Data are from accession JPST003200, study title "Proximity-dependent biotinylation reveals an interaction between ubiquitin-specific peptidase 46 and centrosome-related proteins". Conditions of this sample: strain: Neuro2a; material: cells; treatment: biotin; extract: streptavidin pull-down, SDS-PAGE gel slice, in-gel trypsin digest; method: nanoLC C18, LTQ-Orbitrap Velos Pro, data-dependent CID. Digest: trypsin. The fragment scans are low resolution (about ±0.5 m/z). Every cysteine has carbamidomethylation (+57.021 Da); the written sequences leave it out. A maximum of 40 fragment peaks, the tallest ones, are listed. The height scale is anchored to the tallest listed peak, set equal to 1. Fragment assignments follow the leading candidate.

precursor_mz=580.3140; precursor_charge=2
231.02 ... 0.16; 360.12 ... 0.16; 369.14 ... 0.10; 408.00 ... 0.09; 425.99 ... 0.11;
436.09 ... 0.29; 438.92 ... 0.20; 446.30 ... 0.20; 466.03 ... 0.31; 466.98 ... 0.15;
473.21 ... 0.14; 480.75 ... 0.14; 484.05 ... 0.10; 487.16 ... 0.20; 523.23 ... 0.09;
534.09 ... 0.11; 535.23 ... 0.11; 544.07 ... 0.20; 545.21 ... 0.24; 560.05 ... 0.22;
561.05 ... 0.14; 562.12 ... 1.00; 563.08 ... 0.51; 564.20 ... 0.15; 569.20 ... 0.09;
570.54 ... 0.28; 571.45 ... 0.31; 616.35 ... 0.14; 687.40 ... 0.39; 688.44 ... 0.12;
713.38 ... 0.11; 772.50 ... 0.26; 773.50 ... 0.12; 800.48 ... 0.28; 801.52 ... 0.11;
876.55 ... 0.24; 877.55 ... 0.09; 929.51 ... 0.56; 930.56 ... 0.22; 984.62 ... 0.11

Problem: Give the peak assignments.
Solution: 231.02 = b2; 360.12 = b3; 473.21 = b4; 571.45 = parent-18^2; 616.35 = y5; 687.40 = y6; 688.44 = y6 isotope; 800.48 = y7; 801.52 = y7 isotope; 929.51 = y8; 930.56 = y8 isotope

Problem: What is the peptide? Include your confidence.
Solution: TEELAENILK
Match probability: 99%

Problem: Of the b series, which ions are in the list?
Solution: b2, b3 and b4.

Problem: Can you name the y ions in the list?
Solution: y5, y6, y7 and y8.